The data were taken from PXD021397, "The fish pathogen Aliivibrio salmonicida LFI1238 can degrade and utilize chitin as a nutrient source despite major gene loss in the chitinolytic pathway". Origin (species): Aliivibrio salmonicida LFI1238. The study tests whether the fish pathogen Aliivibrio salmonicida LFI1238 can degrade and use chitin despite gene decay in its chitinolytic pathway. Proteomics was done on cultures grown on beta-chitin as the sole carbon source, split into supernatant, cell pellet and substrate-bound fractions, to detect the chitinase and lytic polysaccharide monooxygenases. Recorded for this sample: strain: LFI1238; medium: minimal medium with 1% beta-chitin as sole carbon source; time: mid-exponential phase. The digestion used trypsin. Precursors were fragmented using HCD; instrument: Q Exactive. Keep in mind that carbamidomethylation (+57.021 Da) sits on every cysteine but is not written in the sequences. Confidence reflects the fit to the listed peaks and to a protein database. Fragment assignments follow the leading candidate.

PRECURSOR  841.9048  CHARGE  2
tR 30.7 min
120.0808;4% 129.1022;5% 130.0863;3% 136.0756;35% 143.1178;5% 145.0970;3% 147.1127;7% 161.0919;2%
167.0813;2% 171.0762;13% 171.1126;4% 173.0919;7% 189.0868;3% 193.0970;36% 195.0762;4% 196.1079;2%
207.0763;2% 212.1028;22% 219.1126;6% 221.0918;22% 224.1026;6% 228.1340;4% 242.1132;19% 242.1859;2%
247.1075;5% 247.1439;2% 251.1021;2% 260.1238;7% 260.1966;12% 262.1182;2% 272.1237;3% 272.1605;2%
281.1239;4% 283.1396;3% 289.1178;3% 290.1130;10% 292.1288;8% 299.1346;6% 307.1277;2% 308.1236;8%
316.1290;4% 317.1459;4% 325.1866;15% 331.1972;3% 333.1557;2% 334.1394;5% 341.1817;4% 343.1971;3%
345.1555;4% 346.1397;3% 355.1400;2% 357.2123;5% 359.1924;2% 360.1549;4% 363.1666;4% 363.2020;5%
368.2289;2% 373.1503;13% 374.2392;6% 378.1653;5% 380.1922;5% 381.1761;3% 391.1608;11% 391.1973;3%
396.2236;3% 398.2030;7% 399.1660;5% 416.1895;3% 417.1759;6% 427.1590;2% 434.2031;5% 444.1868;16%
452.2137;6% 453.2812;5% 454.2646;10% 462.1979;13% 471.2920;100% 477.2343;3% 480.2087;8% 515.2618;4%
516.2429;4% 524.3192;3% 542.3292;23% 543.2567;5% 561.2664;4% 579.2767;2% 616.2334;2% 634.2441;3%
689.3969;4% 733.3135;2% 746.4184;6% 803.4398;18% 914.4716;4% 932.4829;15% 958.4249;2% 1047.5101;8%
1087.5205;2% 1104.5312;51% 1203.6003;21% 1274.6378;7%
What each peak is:
F immonium	120.08
y1-H2O	129.10
y1-NH3	130.09
Y immonium	136.08
internal AV-CO	143.12
internal TA-CO	145.10
y1	147.11
internal ST-CO	161.09
internal ST-H2O	171.08
internal AV	171.11
internal TA	173.09
internal ST	189.09
a2	193.10
internal PN	212.10
internal FA	219.11
b2	221.09
internal NL	228.13
internal STA-H2O	242.11
y2-H2O	242.19
internal YS	251.10
internal STA	260.12
y2	260.20
internal GGF	262.12
internal VGD	272.12
internal TAV	272.16
internal APN	283.14
b3-H2O	290.11
b3	308.12
internal PNL	325.19
internal GGFA	333.16
y3-NH3	357.21
internal STAV	359.19
y3	374.24
b4-H2O	391.16
internal APNL	396.22
a5	452.21
y4-H2O	453.28
y4-NH3	454.26
b5-H2O	462.20
y4	471.29
b5	480.21
y5	542.33
b6-H2O	561.27
b6	579.28
y6	689.40
b8-H2O	733.31
y7	746.42
y8	803.44
y9-H2O	914.47
y9	932.48
y10	1047.51
y11	1104.53
y12	1203.60
y13	1274.64
Candidate: GYSTAVGDEGGFAPNLK
Estimated confidence: 0.99
Other contenders: none close
Elemental formula: C74H111N19O26
Theoretical neutral mass: 1681.7948 Da
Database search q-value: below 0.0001
Source protein: Enolase (eno, B6EKL8)
Species: Aliivibrio salmonicida
Order taken from the database: G1-Y2